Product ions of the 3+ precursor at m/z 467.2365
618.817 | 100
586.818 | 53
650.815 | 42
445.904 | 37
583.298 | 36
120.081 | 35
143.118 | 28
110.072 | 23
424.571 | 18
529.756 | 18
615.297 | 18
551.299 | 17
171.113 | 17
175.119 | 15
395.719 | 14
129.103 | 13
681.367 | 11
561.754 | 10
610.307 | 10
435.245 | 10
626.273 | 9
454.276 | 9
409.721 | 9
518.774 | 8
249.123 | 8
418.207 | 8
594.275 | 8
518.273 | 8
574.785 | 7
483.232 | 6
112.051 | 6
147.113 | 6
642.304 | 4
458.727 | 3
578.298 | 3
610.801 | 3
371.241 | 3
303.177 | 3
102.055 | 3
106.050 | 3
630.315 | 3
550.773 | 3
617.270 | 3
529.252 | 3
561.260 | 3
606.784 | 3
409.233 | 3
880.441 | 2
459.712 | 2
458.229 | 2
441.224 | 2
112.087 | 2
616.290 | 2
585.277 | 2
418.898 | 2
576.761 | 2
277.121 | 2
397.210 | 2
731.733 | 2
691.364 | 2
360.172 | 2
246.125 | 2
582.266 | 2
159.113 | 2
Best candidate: VAERPQHM(ox)LM(ox)R (99%)
Mass error: +1.2 ppm
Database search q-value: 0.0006
From protein: Ribonucleoside-diphosphate reductase large subunit (RRM1, P23921)
Position in protein: 163-173
Taxon: Homo sapiens
Interpreted peaks:
Imm-E	102.055
Imm-H	110.072
Imm-R-17	112.087
a2	143.118
b2	171.113
y1	175.119
y5(2+)	360.172
y3-64	371.241
b7(2+)	409.721
y3-17	418.207
y3	435.245
precursor-64(3+)	445.904
b8(2+)	483.232
y4-64	518.273
y8-64(2+)	518.774
y8(2+)	550.773
y4	582.266
y9-64(2+)	583.298
y9-17(2+)	606.784
y9(2+)	615.297
y10-64(2+)	618.817
y10-17(2+)	642.304
y10(2+)	650.815
b6	681.367
y7-64	880.441

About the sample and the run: Species: Homo sapiens. Sample conditions: strain: M9-ENL1; material: cell lysate; extract: neutravidin pull-down with biotinylated micheliolide probe. Protease used: trypsin. Run on Q Exactive Plus, fragmented with HCD.